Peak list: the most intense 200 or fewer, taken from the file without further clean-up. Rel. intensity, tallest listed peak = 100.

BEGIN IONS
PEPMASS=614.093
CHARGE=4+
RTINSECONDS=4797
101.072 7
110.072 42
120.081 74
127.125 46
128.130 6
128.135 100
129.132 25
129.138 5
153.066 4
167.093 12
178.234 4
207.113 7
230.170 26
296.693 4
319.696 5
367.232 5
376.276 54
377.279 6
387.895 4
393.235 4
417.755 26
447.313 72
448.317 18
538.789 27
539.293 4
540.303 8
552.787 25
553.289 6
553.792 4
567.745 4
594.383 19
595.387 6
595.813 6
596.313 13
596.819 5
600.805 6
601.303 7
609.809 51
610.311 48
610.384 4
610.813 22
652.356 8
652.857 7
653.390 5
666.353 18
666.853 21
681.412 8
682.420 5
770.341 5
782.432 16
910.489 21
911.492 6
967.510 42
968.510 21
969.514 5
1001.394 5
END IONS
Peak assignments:
y1	376.276
y2	447.313
y3	594.383
y4	681.412
b1	393.235
b2	540.303
b3	653.390
b4	782.432
b5	910.489
b6	967.510
b7++	552.787
b8++	609.809
b9++	666.353
b8-H2O++	600.805
b8-NH3++	601.303
Imm-Q	101.072
Imm-H	110.072
Imm-F	120.081
intact tag	230.170
reporter ion	127.125
reporter ion	128.130
reporter ion	128.135
reporter ion	129.132
reporter ion	129.138
y1 M+1	377.279
y2 M+1	448.317
b7++ M+1	553.289
b7++ M+2	553.792
y3 M+1	595.387
b8++ M+1	610.311
b8++ M+2	610.813
b9++ M+1	666.853
y4 M+1	682.420
b5 M+1	911.492
b6 M+1	968.510
b6 M+2	969.514
Match: (tmt)-YFIEQGHNILLSQSFAK(tmt) 99%
Elemental formula: C109[13C]8H179N25[15N]2O30; Theoretical neutral mass: 2452.3520 Da; Intensity explained: 84%; Backbone bonds with an ion: 13 of 16; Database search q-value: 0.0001; Stretches of unproven order: L10-Q13

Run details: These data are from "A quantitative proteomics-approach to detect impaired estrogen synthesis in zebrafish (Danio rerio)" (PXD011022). Derived from Danio rerio. Sample details: material: liver; time: 21 days exposure. Protein digestion was performed with trypsin. Recorded on Q Exactive.